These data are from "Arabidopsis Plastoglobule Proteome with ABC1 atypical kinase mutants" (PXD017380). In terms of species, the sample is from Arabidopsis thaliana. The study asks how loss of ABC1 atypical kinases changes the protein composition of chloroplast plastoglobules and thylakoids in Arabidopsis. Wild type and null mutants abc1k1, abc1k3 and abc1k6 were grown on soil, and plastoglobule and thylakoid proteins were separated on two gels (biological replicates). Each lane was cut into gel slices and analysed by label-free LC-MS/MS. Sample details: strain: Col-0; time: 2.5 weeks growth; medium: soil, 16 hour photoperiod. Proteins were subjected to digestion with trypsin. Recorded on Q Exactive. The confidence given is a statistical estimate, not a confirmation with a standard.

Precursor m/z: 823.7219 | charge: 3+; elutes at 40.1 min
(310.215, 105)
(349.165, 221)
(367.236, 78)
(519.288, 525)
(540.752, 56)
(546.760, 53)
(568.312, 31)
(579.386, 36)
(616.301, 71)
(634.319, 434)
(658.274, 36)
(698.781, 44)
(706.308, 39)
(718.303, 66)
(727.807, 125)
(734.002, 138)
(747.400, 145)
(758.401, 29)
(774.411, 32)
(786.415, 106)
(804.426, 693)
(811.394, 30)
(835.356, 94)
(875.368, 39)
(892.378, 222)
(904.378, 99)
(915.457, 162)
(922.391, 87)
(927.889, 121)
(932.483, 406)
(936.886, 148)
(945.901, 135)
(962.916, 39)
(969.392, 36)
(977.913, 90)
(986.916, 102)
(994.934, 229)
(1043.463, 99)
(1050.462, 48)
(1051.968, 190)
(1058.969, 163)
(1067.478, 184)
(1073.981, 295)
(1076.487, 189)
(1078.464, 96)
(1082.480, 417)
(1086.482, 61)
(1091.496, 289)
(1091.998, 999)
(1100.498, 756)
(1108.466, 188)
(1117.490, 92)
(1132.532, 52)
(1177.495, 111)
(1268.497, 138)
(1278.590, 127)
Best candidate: GLVPLVGSNNESWC(+57.02)QGLDGLSSR with an aluminium ion in place of three protons (+23.958 Da) (unlocalised)
Conf.: tentative, 40%
Alternative assignments: n/a
Neutral mass: 2468.144 Da
Assigned peaks: 310.215 -> int LVP; 367.236 -> b4; 519.288 -> y5; 546.760 -> y10 2+; 568.312 -> int PLVGSN; 579.386 -> b6; 616.301 -> y6-H2O; 634.319 -> y6; 734.002 -> y20 3+; 747.400 -> y7; 786.415 -> y8-H2O; 804.426 -> y8; 915.457 -> y9-NH3; 932.483 -> y9; 936.886 -> y17-H2O 2+; 945.901 -> y17 2+; 986.916 -> y18-NH3 2+; 1043.463 -> y19-NH3 2+; 1051.968 -> y19 2+; 1091.496 -> y20-H2O 2+; 1100.498 -> y20 2+; 1278.590 -> y11